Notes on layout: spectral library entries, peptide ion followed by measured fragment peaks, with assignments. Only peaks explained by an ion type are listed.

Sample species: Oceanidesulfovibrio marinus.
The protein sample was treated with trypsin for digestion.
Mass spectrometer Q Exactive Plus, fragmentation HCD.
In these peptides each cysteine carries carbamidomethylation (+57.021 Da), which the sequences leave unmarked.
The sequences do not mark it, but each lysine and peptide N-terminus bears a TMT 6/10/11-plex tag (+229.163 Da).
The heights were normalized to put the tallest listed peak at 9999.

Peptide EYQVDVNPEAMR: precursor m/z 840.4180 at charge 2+
158.092 <921> y1-NH3
175.119 <6618> y1
227.102 <1707> PE internal
230.170 <7546> tag ion
289.132 <1016> y2-NH3
298.139 <1460> PEA internal
331.217 <2447> a1
359.212 <8986> b1
377.196 <5394> y3
494.280 <1019> a2
522.276 <3348> b2
586.264 <1686> y5-NH3
603.291 <2522> y5
650.334 <4002> b3
700.307 <1170> y6-NH3
717.333 <1254> y6
749.402 <2171> b4
816.403 <8968> y7
831.412 <1494> p-H2O 2+
831.907 <2703> p-NH3 2+
864.429 <9999> b5
931.428 <2066> y8
963.498 <2364> b6
1030.498 <1651> y9
1077.541 <4219> b7
1158.557 <1415> y10
1303.635 <1095> b9
1321.621 <2898> y11
Reliability: 99%

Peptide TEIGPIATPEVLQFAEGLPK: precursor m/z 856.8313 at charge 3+
120.081 <390> Imm-F
199.108 <334> TP internal
227.102 <1981> PE internal
230.170 <643> tag ion
242.150 <469> LQ internal
276.134 <263> QF internal
326.171 <2009> PEV internal
328.150 <384> TPE internal
376.275 <685> y1
439.255 <424> PEVL internal
460.259 <314> b2
473.328 <9999> y2
567.313 <723> PEVLQ internal
573.344 <563> b3
586.412 <590> y3
630.366 <507> b4
643.434 <1982> y4
772.477 <917> y5
840.503 <1088> b6
843.514 <1014> y6
911.540 <1470> b7
990.582 <584> y7
994.577 <495> b8-H2O
1012.588 <3291> b8
1238.684 <525> b10
1337.752 <506> b11
1450.836 <368> b12
Reliability: 99%

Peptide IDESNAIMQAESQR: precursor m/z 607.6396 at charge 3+
101.071 <678> Imm-Q
104.053 <2624> Imm-M
158.092 <453> y1-NH3
175.119 <1809> y1
260.106 <1482> MQ internal
286.151 <450> y2-NH3
303.177 <554> y2
331.142 <470> MQA internal
343.253 <536> b1
350.672 <1063> y6-H2O 2+
373.182 <503> y3-NH3
390.209 <2729> y3
458.281 <1276> b2
519.252 <2474> y4
587.323 <1853> b3
590.289 <5258> y5
656.344 <1197> b4-H2O
674.356 <1313> b4
700.336 <870> y6-H2O
701.322 <1437> y6-NH3
718.347 <4660> y6
760.402 <455> a5
788.398 <6337> b5
831.444 <1461> a6
849.388 <8442> y7
859.435 <9999> b6
962.472 <1033> y8
972.520 <2693> b7
1103.560 <508> b8
Reliability: 99%

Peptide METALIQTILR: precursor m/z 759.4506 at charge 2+
158.092 <1085> y1-NH3
175.119 <9999> y1
230.170 <7783> tag ion
271.176 <2709> y2-NH3
333.215 <2693> a1
361.210 <5183> b1
462.258 <934> a2
490.253 <4691> b2
591.301 <1823> b3
630.393 <1214> y5
662.336 <2310> b4
743.480 <1263> y6
750.444 <3095> p-H2O 2+
775.422 <5644> b5
856.558 <1270> y7
888.507 <4143> b6
927.600 <1656> y8
1016.564 <1902> b7
1028.645 <3041> y9
1099.603 <1133> b8-H2O
1117.621 <1429> b8
1157.687 <3748> y10
Reliability: 99%

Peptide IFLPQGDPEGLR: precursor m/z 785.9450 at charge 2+
120.081 <264> Imm-F
175.119 <1322> y1
230.170 <2436> tag ion
284.124 <226> PEG internal
315.259 <1239> a1
343.254 <2442> b1
345.224 <1411> y3
398.167 <533> PQGD internal
490.322 <2683> b2
554.291 <389> y5-NH3
571.319 <9999> y5
575.411 <569> a3
603.406 <3535> b3
968.479 <1609> y9
1000.566 <3225> b7
1081.563 <293> y10
1228.632 <842> y11
Reliability: 99%